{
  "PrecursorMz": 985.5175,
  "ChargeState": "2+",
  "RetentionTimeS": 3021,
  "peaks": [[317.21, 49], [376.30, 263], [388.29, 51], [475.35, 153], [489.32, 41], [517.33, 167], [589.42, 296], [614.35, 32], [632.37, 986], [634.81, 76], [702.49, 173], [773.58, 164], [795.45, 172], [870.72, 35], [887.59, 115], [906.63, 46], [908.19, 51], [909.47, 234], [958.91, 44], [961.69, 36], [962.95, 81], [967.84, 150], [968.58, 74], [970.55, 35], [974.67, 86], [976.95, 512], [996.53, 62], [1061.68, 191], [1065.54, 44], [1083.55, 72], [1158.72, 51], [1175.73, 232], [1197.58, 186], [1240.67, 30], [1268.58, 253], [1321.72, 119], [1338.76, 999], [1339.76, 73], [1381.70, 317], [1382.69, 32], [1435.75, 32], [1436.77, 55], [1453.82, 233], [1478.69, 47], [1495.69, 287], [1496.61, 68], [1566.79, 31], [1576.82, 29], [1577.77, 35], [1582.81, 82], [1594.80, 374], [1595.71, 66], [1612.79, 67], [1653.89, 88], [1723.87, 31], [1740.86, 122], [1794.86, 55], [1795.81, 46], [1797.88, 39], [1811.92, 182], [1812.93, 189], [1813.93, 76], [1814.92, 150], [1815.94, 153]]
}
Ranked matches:
* (tmt)-SAEDYNSSNALNVK(tmt)	very high, 99%
Modifications: a TMT 6/10/11-plex tag on the N-terminus and a TMT 6/10/11-plex tag on K14
Precursor error: +2.3 ppm
Explained intensity: 83%
Cleavages seen: 13 of 13
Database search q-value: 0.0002
Protein's organism: Homo sapiens
Measured neutral mass: 1969.020 Da
Order not fixed by the main ion series: none
Identified fragments:
ion	m/z
y(1)	376.30
y(2)	475.35
y(3)	589.42
y(4)	702.49
y(5)	773.58
y(6)	887.59
y(7)	974.67
y(8)	1061.68
y(9)	1175.73
y(10)	1338.76
y(11)	1453.82
y(12)	1582.81
y(13)	1653.89
b(1)	317.21
b(2)	388.29
b(3)	517.33
b(4)	632.37
b(5)	795.45
b(6)	909.47
b(7)	996.53
b(8)	1083.55
b(9)	1197.58
b(10)	1268.58
b(11)	1381.70
b(12)	1495.69
b(13)	1594.80
y(6)-NH3	870.72
y(9)-NH3	1158.72
y(10)-NH3	1321.72
y(11)-H2O	1435.75
y(11)-NH3	1436.77
b(4)-H2O	614.35
b(8)-H2O	1065.54
b(12)-NH3	1478.69
b(13)-H2O	1576.82
b(13)-NH3	1577.77
a(3)	489.32
a(7)	968.58
a(10)	1240.67
a(13)	1566.79
p-H2O++	976.95
y(10) 13C	1339.76
b(11) 13C	1382.69
b(12) 13C	1496.61
b(13) 13C	1595.71

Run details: The sample was taken from Homo sapiens. The sample: run type: fraction series; strain: Jurkat; material: cells; health: T-cell acute lymphoblastic leukemia cell line; time: 4 hours; tmt channels: vehicle (DMSO) x3, ALV1 1 µM, ALV2 1 µM; fraction: 9. Protein cleavage by trypsin. Measured on Orbitrap Fusion Lumos (CID). MS2 resolution: low (0.5 m/z tolerance).